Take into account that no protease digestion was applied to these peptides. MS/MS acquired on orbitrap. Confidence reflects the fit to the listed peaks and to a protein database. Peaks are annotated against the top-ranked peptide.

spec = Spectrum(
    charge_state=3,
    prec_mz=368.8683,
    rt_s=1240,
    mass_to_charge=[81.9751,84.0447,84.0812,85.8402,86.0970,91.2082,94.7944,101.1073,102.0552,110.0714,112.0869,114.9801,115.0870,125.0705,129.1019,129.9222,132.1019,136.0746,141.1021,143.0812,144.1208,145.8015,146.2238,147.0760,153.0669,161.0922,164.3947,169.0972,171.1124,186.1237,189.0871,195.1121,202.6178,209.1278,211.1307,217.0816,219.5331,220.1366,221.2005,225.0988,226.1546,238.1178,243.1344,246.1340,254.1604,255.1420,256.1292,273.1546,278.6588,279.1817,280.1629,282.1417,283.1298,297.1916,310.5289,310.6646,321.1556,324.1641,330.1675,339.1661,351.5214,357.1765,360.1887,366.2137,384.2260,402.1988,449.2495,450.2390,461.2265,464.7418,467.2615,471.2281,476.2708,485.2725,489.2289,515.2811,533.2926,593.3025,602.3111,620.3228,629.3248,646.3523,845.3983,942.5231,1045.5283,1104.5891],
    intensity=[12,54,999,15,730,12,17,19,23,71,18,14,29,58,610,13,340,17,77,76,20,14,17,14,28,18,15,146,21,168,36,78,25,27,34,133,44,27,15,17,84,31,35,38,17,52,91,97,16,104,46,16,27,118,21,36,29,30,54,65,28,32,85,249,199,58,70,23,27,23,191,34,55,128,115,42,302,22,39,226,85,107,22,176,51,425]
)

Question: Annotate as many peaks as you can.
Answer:
- 132.1019: y1+
- 476.2708: y4+
- 533.2926: y5+
- 620.3228: y6+
- 310.6646: y6++
- 226.1546: b2+
- 297.1916: b3+
- 384.2260: b4+
- 485.2725: b5+
- 629.3248: b7+
- 243.1344: y2-H2O+
- 330.1675: y3-H2O+
- 515.2811: y5-H2O+
- 602.3111: y6-H2O+
- 209.1278: b2-NH3+
- 279.1817: b3-H2O+
- 280.1629: b3-NH3+
- 366.2137: b4-H2O+
- 467.2615: b5-H2O+
- 101.1073: a1+
- 1104.5891: parent+
- 238.1178: PAS-H2O internal
- 256.1292: PAS internal
- 273.1546: SGK internal
- 357.1765: PAST internal
- 360.1887: SGKS internal
- 402.1988: GKSE internal
- 84.0447: E-H2O immonium
- 84.0812: K-NH3 immonium
- 86.0970: L/I immonium
- 102.0552: E immonium

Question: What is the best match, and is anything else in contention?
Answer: KPASTSGKSEL (confidence 0.99)